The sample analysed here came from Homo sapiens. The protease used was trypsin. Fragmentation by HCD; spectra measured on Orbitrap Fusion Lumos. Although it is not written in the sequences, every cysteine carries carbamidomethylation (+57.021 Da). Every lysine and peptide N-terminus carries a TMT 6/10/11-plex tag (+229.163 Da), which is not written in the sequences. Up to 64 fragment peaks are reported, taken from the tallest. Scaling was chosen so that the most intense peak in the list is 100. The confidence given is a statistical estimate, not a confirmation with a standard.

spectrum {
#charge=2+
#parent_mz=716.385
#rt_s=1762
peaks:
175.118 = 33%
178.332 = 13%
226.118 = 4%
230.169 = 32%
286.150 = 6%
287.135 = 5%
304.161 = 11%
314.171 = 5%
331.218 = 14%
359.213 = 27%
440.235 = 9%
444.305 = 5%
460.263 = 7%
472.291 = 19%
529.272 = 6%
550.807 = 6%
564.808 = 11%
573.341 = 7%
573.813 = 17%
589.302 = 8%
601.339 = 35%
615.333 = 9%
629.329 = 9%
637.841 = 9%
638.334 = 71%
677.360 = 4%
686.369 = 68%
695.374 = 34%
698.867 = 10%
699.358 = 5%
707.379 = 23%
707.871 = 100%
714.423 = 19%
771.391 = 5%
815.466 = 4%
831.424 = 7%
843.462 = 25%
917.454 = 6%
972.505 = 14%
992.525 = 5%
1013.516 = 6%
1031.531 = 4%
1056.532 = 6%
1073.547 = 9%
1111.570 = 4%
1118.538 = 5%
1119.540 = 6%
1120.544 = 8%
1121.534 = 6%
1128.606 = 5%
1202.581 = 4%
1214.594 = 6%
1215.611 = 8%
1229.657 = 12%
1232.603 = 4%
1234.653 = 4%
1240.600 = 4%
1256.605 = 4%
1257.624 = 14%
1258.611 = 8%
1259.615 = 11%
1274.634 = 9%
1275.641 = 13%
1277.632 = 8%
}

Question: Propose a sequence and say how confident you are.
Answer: {"ELEIEERER": 0.99}

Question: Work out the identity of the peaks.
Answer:
ion	m/z
y1	175.118
y2	304.161
y3	460.263
y4	589.302
y6	831.424
y8	1073.547
b1	359.213
b2	472.291
b3	601.339
b4	714.423
b5	843.462
b6	972.505
b7	1128.606
b7^2	564.808
b8^2	629.329
y2-H2O	286.150
y2-NH3	287.135
y8-NH3	1056.532
b7-NH3	1111.570
a1	331.218
a2	444.305
a3	573.341
a5	815.466
precursor-H2O^2	707.379
precursor-NH3^2	707.871
whole tag	230.169